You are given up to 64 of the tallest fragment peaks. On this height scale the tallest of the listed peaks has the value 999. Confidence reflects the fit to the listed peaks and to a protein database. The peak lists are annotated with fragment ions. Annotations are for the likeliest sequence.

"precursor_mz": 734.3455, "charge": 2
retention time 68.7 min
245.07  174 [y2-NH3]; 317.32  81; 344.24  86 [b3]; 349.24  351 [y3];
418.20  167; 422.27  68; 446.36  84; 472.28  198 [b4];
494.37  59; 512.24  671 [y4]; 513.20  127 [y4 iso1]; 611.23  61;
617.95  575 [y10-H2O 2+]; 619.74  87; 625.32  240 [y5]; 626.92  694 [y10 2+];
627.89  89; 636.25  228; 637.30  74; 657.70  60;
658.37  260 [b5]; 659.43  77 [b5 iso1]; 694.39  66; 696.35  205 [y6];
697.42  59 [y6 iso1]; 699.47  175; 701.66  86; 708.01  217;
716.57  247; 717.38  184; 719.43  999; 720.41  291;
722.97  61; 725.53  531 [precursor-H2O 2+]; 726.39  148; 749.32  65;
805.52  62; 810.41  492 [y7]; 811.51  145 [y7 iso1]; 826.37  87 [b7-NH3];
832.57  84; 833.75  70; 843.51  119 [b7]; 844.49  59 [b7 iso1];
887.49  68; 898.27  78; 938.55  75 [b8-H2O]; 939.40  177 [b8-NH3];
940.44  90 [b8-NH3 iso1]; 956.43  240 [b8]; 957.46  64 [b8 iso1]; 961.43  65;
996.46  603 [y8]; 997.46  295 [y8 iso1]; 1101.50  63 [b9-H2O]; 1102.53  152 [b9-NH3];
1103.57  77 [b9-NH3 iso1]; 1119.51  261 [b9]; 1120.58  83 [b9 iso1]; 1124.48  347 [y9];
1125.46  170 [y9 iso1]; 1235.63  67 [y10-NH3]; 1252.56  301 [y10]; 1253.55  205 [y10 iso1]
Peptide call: SQQQWNALYSDK
Conf.: 99%
Modified residues: none | Formula: C64H94N18O22 | Error: -1.7 ppm | Bond coverage: 8 of 11 | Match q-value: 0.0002 | Precursor neutral mass: 1466.676 Da

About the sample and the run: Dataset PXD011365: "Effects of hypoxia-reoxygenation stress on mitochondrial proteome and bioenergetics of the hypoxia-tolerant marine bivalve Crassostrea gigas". The sample is from Magallana gigas. Recorded for this sample: material: gill mitochondria; extract: phosphoprotein-enriched mitochondrial proteins. Peptides were produced with trypsin as the protease. Which fragmentation method? CID. Low-resolution MS/MS; allow 0.5 m/z on fragment masses.